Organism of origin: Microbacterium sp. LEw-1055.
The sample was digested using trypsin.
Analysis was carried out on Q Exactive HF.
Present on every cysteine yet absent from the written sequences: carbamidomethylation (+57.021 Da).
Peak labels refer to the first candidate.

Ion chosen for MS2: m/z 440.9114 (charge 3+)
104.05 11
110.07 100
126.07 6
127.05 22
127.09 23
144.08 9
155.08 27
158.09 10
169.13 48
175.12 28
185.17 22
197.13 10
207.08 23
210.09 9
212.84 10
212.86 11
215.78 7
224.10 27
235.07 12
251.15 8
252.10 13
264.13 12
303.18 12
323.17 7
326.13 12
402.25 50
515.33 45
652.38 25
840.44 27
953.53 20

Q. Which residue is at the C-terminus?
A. R (arginine).

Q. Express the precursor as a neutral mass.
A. 1319.712 Da, from (m/z − 1.00728) × 3.

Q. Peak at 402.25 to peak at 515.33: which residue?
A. A gap of 113.08 fits leucine or isoleucine (L/I), residue mass 113.08.

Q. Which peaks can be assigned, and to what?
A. {"110.07": "H immonium", "402.25": "y4", "169.13": "internal-PV-28", "515.33": "y5", "175.12": "y1", "840.44": "y8", "155.08": "internal-GP", "652.38": "y6", "127.09": "internal-GP-28", "953.53": "y9", "252.10": "b3-17", "303.18": "y3", "326.13": "internal-GMH", "104.05": "M immonium", "158.09": "y1-17", "197.13": "internal-PV", "144.08": "a2", "251.15": "internal-HL"}

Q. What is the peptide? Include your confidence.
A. NGPVLGMHLVGAR
Confidence in the match: 99%

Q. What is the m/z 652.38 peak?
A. m/z 652.38 is identified as y6, representing the last 6 residues (HLVGAR), charge 1+.

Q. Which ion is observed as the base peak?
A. m/z: 110.07 | Ion: H immonium | Description: the immonium ion of histidine